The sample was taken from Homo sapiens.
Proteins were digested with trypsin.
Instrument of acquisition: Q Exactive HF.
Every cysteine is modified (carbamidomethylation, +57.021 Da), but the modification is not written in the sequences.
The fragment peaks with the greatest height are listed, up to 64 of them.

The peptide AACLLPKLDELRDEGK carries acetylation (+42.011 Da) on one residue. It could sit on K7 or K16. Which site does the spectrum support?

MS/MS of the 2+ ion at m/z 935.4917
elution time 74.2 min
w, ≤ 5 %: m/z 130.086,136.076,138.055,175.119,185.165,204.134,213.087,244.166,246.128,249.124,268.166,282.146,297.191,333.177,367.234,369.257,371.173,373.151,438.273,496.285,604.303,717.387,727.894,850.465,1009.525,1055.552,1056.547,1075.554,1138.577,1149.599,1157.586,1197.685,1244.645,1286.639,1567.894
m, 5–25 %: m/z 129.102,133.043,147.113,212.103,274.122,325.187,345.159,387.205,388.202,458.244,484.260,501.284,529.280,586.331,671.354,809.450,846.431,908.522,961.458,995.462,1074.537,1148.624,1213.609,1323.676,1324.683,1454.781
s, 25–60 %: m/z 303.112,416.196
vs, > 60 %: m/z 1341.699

Evidence: y1 at 147.113, y7 at 846.431 and y8 at 961.458. Fits K7. Does not fit K16. Localized to K7: AACLLPK(ac)LDELRDEGK.

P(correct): 90%
Peaks accounted for:
* 129.102 = y1-18
* 130.086 = y1-17
* 133.043 = immonium C(cam)
* 147.113 = y1
* 204.134 = y2
* 246.128 = internal-CL-28
* 268.166 = internal-PK(ac)
* 274.122 = internal-CL
* 303.112 = b3
* 333.177 = y3
* 345.159 = internal-ACL
* 387.205 = internal-CLL
* 388.202 = a4
* 416.196 = b4
* 458.244 = internal-ACLL
* 484.260 = internal-CLLP
* 501.284 = a5
* 529.280 = b5
* 604.303 = y5
* 671.354 = y11^2
* 717.387 = y6
* 727.894 = y12^2
* 846.431 = y7
* 961.458 = y8
* 1074.537 = y9
* 1244.645 = y10
* 1323.676 = y11-18
* 1324.683 = y11-17
* 1341.699 = y11
* 1454.781 = y12